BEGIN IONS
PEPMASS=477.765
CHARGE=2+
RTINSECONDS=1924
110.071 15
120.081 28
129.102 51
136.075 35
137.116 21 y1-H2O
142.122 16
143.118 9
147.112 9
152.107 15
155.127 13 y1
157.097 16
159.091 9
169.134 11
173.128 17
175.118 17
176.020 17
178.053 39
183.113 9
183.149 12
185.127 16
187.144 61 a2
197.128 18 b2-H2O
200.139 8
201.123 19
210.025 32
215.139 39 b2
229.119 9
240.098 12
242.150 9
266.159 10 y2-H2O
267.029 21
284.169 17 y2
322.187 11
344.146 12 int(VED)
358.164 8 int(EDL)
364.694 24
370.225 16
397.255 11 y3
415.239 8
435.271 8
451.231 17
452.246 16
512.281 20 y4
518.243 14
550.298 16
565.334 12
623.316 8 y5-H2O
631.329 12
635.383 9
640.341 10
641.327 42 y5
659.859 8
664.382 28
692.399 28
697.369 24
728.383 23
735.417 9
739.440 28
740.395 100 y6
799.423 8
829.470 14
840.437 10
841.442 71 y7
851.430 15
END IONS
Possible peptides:
* LTVEDLEK[Label:13C(6)15N(2)] (prob. 0.99)
Backbone bonds with an ion: 7 of 7
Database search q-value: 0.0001
Observed mass: 953.515 Da
Order not fixed by the main ion series: none

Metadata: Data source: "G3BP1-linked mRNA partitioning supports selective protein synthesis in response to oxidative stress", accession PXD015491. The material is from Homo sapiens. Experimental condition: strain: PC-3; material: cells; extract: streptavidin pull-down of APEX-biotinylated proteins; silac mix: light empty-vector APEX control and heavy APEX-G3BP1. The digesting enzyme was trypsin. How were the spectra acquired? On Orbitrap Fusion Lumos, using HCD.